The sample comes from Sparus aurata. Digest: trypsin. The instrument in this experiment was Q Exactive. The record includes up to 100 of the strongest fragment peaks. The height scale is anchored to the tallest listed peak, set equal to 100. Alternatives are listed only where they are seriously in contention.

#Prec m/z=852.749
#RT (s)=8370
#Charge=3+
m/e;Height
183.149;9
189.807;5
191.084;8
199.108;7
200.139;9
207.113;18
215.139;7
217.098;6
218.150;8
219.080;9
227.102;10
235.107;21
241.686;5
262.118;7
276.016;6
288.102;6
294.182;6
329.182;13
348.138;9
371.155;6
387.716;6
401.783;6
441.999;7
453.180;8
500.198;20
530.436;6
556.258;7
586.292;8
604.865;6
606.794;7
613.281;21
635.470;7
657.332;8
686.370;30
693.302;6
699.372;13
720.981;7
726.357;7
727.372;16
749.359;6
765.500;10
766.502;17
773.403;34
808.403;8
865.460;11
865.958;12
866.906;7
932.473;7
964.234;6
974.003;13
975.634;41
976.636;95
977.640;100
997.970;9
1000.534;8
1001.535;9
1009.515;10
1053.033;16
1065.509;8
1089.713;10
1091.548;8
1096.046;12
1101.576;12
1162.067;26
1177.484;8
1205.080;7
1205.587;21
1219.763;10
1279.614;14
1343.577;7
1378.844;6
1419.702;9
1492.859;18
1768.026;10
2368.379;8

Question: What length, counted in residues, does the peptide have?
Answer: Its length is 23 residues.

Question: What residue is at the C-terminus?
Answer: It is lysine (K).

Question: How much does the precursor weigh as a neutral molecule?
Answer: Mass (neutral) 2555.225 Da, computed as (m/z − 1.00728) × 3.

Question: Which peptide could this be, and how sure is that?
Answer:
- FSMSSATDMRDLLTNISPELEAK	99%

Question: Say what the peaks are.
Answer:
mz,ion
200.139,y(2)-18
207.113,a(2)
217.098,b(2)-18
218.150,y(2)
235.107,b(2)
329.182,y(3)-18
348.138,b(3)-18
453.180,b(4)
686.370,y(6)
773.403,y(7)
865.460,y(15)^2
865.958,y(15)^2 M+1
1000.534,y(9)
1001.535,y(9) M+1
1096.046,y(20)^2
1101.576,y(10)
1205.080,y(22)^2

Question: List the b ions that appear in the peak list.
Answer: b2 and b4.